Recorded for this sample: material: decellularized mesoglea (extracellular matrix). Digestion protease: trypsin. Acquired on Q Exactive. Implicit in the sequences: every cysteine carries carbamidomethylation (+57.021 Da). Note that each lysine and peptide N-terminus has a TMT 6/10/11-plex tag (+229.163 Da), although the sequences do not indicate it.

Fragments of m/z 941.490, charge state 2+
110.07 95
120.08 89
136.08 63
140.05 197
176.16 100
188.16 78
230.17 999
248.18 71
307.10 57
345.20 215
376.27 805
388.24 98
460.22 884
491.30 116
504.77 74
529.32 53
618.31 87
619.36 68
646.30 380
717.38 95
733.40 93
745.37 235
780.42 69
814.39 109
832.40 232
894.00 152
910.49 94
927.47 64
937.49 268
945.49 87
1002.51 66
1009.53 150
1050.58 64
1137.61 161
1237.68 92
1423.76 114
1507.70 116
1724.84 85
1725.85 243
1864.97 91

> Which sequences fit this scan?
DDWVSIGFNQDK [99%]

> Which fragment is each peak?
imm F = 120.08; whole tag = 230.17; b1 = 345.20; y1 = 376.27; b2 = 460.22; y2 = 491.30; a3 = 618.31; y3 = 619.36; b3 = 646.30; a4 = 717.38; y4 = 733.40; b4 = 745.37; b5-H2O = 814.39; b5 = 832.40; b6-H2O = 927.47; y6 = 937.49; b6 = 945.49; b7 = 1002.51; y7 = 1050.58; y8 = 1137.61

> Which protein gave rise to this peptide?
DOMON domain-containing protein (NEMVEDRAFT_v1g203479, A7RX71), residues 69 to 80.